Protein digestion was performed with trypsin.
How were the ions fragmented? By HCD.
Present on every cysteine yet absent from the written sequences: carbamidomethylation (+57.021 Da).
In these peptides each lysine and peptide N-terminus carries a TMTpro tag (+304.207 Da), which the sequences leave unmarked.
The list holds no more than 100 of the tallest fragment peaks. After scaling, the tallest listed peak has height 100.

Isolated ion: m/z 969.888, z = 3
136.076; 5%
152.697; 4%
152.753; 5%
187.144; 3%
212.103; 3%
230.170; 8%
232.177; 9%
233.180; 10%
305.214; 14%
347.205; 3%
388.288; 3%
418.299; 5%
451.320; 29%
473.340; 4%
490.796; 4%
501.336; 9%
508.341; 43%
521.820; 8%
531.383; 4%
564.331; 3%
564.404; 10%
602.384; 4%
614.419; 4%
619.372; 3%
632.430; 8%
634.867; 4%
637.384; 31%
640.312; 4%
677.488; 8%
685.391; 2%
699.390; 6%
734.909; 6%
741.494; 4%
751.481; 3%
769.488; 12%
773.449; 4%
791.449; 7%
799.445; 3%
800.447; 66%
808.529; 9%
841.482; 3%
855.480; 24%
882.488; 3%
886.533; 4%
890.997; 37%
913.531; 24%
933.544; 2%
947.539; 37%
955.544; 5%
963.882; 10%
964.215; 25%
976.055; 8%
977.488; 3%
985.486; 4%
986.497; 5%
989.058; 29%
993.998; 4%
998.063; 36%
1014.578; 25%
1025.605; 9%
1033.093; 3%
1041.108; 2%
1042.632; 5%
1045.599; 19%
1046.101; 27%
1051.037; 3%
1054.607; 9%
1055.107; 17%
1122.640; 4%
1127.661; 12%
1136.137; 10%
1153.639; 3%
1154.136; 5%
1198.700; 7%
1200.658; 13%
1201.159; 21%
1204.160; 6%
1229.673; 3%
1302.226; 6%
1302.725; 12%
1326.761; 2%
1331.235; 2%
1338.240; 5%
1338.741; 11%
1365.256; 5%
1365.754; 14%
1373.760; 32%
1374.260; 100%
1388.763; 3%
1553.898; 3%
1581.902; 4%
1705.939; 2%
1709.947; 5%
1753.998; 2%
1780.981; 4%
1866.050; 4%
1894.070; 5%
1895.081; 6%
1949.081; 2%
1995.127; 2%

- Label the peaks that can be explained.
  451.32: y1
508.34: y2
637.38: y3
800.45: y4
913.53: y5
1014.58: y6
1127.66: y7
564.33: y7++
1198.70: y8
1326.76: y9
1153.64: y18++
1204.16: y19++
501.34: b2
602.38: b3
773.45: b5
886.53: b6
1042.63: b7
521.82: b7++
634.87: b9++
699.39: b10++
734.91: b11++
1581.90: b12
791.45: b12++
1709.95: b13
855.48: b13++
1780.98: b14
891.00: b14++
1894.07: b15
947.54: b15++
1995.13: b16
998.06: b16++
1054.61: b17++
1136.14: b18++
1200.66: b19++
619.37: y3-H2O
1025.61: b7-NH3
882.49: b14-NH3++
989.06: b16-H2O++
1045.60: b17-H2O++
1046.10: b17-NH3++
473.34: a2
1553.90: a12
963.88: precursor-H2O+++
964.22: precursor-NH3+++
136.08: Y immonium
305.21: whole tag
1055.11: b17++ isotope
1154.14: y18++ isotope
1201.16: b19++ isotope
1895.08: b15 isotope

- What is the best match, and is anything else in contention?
  PVTGNLRPEEALQALTIYEGK (99%)

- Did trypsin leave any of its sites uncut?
  Count: 0.

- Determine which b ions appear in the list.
  b2, b3, b5, b6, b7, b9, b10, b11, b12, b13, b14, b15, b16, b17, b18 and b19.